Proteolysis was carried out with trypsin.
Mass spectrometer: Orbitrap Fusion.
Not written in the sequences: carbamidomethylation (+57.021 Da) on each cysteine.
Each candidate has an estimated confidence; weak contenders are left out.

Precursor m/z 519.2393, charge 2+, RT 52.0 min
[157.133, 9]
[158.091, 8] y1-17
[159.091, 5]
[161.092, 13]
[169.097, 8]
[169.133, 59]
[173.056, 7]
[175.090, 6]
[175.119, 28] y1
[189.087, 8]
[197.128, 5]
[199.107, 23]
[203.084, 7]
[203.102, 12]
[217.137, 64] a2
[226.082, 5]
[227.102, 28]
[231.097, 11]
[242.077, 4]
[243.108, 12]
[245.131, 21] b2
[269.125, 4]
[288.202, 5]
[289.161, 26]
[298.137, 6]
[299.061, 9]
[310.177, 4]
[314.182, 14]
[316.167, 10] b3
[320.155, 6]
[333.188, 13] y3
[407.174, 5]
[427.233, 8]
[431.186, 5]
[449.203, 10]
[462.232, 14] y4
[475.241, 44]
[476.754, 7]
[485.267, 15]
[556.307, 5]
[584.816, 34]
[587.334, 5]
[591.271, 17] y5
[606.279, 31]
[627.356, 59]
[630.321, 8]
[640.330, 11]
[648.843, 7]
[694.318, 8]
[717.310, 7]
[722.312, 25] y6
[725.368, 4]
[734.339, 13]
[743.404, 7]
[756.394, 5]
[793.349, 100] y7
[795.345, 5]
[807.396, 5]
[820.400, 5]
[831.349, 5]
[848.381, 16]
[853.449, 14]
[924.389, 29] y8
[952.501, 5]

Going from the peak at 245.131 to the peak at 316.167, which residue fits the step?
The residue mass of alanine (A) is 71.037, which matches the gap of 71.036.

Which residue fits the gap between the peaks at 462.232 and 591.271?
The gap is 129.039, which matches glutamate (E), residue mass 129.043.

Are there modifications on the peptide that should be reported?
No modifications to list.

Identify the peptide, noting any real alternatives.
IMAMEEGTR
Estimated confidence: very high
Apparently also in the isolation window: TSNQMWGGR/2 at m/z 518.73, with 189.087 [b2], 289.161 [y3], 431.186 [b4], 475.241 [y4], 606.279 [y5], 734.339 [y6], 848.381 [y7]